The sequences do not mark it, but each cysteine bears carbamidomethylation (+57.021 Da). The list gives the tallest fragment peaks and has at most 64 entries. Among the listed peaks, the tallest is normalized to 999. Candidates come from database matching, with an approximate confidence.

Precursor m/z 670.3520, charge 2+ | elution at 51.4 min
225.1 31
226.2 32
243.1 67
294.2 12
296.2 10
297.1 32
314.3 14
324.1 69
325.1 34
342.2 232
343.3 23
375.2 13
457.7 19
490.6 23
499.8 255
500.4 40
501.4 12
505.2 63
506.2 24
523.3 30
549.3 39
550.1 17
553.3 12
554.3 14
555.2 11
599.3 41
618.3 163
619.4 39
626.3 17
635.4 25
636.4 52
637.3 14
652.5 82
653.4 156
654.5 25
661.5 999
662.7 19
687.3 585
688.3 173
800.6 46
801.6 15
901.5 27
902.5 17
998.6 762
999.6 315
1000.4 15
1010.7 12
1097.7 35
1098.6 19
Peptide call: QNVPTLPNTAER, secure, 99%
Elemental formula: C56H94N18O20
Calculated monoisotopic mass: 1338.6892 Da
Backbone bonds with an ion: 4 of 11
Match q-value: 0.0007
Protein match: Transketolase (HNR31_003258, A0A7V9Z9A5)
Position in protein: 522-533
Species: Thermaerobacillus caldiproteolyticus
Observed mass: 1338.689 Da
Order taken from the database: Q1-N2, T5-L6, P7-R12
Peaks accounted for:
225.1 31 b2-H2O
226.2 32 b2-NH3
243.1 67 b2
294.2 12 none
296.2 10 none
297.1 32 none
314.3 14 none
324.1 69 b3-H2O
325.1 34 none
342.2 232 b3
343.3 23 none
375.2 13 none
457.7 19 none
490.6 23 none
499.8 255 y9^2
500.4 40 none
501.4 12 none
505.2 63 none
506.2 24 none
523.3 30 b5-NH3
549.3 39 y10^2
550.1 17 none
553.3 12 none
554.3 14 none
555.2 11 none
599.3 41 none
618.3 163 none
619.4 39 none
626.3 17 none
635.4 25 b6-H2O
636.4 52 b6-NH3
637.3 14 b6-NH3 iso1
652.5 82 none
653.4 156 b6
654.5 25 b6 iso1
661.5 999 precursor-H2O^2
662.7 19 none
687.3 585 y6
688.3 173 y6 iso1
800.6 46 none
801.6 15 none
901.5 27 y8
902.5 17 y8 iso1
998.6 762 y9
999.6 315 y9 iso1
1000.4 15 none
1010.7 12 none
1097.7 35 y10
1098.6 19 y10 iso1

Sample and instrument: The sample originates from Thermaerobacillus caldiproteolyticus. The sample: strain: 1A02591; material: culture supernatant (secretome); medium: casein medium (0.3% casein, 0.2% yeast extract, artificial seawater, pH 7.5); time: 12 h growth at 55°C; extract: TCA/acetone precipitated proteins, trypsin digest; genome: JAEILW000000000. The protease here was trypsin. Acquisition details: instrument LTQ Orbitrap Elite, fragmentation CID. The fragment scans are low resolution (about ±0.5 m/z).